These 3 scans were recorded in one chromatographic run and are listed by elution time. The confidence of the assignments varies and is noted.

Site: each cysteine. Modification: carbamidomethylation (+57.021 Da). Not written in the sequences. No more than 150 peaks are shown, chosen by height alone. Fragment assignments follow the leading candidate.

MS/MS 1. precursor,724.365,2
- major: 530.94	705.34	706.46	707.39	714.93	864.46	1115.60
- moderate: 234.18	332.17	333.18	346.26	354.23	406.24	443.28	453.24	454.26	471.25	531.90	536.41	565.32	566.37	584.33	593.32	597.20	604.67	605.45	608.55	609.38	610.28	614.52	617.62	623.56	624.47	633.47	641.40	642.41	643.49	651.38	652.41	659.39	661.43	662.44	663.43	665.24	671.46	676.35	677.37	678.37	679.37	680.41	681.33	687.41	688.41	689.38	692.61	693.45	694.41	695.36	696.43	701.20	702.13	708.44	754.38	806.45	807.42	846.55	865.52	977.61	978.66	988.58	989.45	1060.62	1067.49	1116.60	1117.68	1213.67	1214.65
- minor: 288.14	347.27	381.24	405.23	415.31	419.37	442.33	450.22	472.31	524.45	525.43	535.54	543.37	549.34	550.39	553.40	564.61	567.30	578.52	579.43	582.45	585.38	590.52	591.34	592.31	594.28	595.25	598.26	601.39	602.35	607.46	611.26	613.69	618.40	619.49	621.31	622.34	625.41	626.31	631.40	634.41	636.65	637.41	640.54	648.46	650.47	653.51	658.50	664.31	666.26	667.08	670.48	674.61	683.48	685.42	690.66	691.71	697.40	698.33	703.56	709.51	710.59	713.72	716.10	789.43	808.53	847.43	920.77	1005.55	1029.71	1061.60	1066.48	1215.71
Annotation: prec-18^2 = 714.93, y8 = 864.46, y9 = 977.61, y6 = 694.41, b6 = 584.33, b5-18 = 453.24, y7 = 807.42, b5 = 471.25, b7 = 641.40, y6 M+1 = 695.36, y5 or b6-18 = 566.37, y9 M+1 = 978.66, b8 = 754.38, a5 = 443.28, y6-18 = 676.35, b4-18 = 354.23, b6 M+1 = 585.38, b5 M+1 = 472.31, y7 M+1 = 808.53, y7-18 = 789.43
Hits:
1. (fo)-AGQSVIGLQM(ox)GTNK - possible
2. AGQS(fo)VIGLQM(ox)GTNK - unlikely
These differ only in where the modification sits.

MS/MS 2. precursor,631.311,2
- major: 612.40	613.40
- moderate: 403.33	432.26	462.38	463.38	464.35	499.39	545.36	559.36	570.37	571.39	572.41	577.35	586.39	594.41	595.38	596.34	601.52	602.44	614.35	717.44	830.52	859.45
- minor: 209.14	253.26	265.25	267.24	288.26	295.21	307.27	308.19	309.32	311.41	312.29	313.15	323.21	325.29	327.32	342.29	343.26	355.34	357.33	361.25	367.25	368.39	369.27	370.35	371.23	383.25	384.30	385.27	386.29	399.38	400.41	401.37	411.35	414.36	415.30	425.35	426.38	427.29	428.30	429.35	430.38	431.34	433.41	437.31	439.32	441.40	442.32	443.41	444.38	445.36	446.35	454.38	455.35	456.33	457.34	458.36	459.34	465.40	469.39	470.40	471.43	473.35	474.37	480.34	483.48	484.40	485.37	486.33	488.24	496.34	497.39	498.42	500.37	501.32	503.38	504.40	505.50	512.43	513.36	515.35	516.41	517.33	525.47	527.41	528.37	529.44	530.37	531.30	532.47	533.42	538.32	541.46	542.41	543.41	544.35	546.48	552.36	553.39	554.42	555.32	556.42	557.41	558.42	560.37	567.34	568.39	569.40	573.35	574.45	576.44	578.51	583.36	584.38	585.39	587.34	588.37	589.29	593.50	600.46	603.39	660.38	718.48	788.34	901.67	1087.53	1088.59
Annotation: y7 or b7 = 717.44, b6 = 602.44, b5 or y5 = 545.36, b4 = 432.26, y3 = 403.33, b9 = 859.45, y8 = 830.52, b6-18 = 584.38, y4 = 474.37, y6 = 660.38, b11 = 1087.53, y2 = 288.26, b8 = 788.34, b3 = 361.25, b6 M+1 = 603.39, b4 M+1 = 433.41, b11 M+1 = 1088.59
Hits:
1. (fo)-GFQALGDAADIR - possible

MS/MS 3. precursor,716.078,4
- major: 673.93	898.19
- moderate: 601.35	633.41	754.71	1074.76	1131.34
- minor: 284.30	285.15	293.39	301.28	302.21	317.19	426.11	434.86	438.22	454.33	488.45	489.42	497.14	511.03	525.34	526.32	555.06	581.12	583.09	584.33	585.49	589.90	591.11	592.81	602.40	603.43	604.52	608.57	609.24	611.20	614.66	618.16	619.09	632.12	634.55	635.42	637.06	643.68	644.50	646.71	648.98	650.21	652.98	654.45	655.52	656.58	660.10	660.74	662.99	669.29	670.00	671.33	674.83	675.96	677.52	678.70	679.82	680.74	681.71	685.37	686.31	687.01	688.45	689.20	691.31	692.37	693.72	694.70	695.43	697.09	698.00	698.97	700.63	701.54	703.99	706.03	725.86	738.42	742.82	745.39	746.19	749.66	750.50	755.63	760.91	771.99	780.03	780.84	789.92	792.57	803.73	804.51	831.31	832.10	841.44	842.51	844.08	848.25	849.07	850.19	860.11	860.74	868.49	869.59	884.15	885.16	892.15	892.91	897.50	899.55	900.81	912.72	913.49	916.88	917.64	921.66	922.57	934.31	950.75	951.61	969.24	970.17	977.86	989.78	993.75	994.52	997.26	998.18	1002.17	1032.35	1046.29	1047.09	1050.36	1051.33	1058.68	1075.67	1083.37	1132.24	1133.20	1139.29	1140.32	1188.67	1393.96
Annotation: no ion series assigned
Hits: unassigned

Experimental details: The specimen is from Homo sapiens. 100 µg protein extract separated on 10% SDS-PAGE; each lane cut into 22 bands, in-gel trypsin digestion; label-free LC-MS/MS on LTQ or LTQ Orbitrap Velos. Conditions of this sample: material: carotid atherosclerotic plaque tissue; clinical group: carotid atherosclerosis; method: SDS-PAGE in-gel tryptic digest, label-free LC-MS/MS; fraction: gel band 18. The proteins had been digested by trypsin. The technique used to fragment the peptides was CID. Fragment tolerance: 0.5 m/z.